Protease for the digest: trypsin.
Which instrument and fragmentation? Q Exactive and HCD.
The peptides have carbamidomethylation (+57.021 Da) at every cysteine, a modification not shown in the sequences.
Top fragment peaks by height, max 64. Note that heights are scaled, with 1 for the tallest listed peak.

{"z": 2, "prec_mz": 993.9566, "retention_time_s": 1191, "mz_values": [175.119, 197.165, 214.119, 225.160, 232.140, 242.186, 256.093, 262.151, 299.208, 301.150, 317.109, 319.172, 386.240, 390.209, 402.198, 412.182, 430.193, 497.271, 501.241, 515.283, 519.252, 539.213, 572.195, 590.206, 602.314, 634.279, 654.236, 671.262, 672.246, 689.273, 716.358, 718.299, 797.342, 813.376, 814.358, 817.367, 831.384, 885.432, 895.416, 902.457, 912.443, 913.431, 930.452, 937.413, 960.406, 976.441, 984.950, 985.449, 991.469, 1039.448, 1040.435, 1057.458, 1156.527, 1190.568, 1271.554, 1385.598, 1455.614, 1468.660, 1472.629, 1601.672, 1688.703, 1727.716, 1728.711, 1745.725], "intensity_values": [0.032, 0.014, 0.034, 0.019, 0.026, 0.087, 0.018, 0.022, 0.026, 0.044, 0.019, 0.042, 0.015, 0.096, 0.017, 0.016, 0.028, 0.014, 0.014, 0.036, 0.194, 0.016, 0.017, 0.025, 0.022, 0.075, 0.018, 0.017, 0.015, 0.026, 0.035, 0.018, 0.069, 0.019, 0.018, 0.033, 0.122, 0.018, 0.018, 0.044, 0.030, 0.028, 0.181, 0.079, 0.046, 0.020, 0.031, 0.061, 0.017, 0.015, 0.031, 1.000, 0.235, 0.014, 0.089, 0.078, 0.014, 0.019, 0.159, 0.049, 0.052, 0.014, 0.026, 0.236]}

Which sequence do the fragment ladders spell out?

Precursor neutral mass is 1985.899 Da (m/z 993.9566, charge state 2+).

y ladder, starting at 19.018 for water plus a proton, read from the C-terminus:
y1 175.119: +156.101 = R
y2 232.140: +57.021 = G
y3 319.172: +87.032 = S
y4 390.209: +71.037 = A
y5 519.252: +129.043 = E
y6 634.279: +115.027 = D
y7 797.342: +163.063 = Y
y8 960.406: +163.064 = Y
y9 1057.458: +97.052 = P
y10 1156.527: +99.069 = V
y11 1271.554: +115.027 = D
y12 1385.598: +114.044 = N
y13 1472.629: +87.031 = S
y14 1601.672: +129.043 = E
y15 1688.703: +87.031 = S
y16 1745.725: +57.022 = G
Last y -> MH+ (whole peptide): 241.18 = possibly K + L/I (order not shown)

b series, N-terminal residue first, counted from a proton (1.007):
b2 242.186: +241.179 = possibly K + L/I (order not shown)
b3 299.208: +57.022 = G
b4 386.240: +87.032 = S
b5 515.283: +129.043 = E
b6 602.314: +87.031 = S
b7 716.358: +114.044 = N
b8 831.384: +115.026 = D
b9 930.452: +99.068 = V
b11 1190.568: +260.116 = possibly L/I + M(+15.99), or P + Y (order not shown)
b13 1468.660: +278.092 = possibly D + Y, or F + M, or M + M(+15.99) (order not shown)

From these steps alone: {241.179}GSESNDVPYYDEASGR.

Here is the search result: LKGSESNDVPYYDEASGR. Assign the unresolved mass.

241.179 Da is LK, whose residues add up to 241.179.
The whole peptide comes to 1985.897 Da, against 1985.899 measured.

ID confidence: confident
Fragment ions: {"175.119": "y1", "232.140": "y2", "319.172": "y3", "390.209": "y4", "519.252": "y5", "634.279": "y6", "797.342": "y7", "960.406": "y8", "1057.458": "y9", "1156.527": "y10", "1271.554": "y11", "1385.598": "y12", "1472.629": "y13", "1601.672": "y14", "1688.703": "y15", "1745.725": "y16", "937.413": "y17²⁺", "242.186": "b2", "299.208": "b3", "386.240": "b4", "515.283": "b5", "602.314": "b6", "716.358": "b7", "831.384": "b8", "930.452": "b9", "1190.568": "b11", "1468.660": "b13", "501.241": "y5-H2O", "1039.448": "y9-H2O", "1040.435": "y9-NH3", "1455.614": "y13-NH3", "1727.716": "y16-H2O", "1728.711": "y16-NH3", "225.160": "b2-NH3", "497.271": "b5-H2O", "813.376": "b8-H2O", "814.358": "b8-NH3", "912.443": "b9-H2O", "913.431": "b9-NH3", "902.457": "a9", "984.950": "precursor-H2O²⁺", "985.449": "precursor-NH3²⁺", "317.109": "internal SND", "402.198": "internal KGSE", "539.213": "internal PYYD"}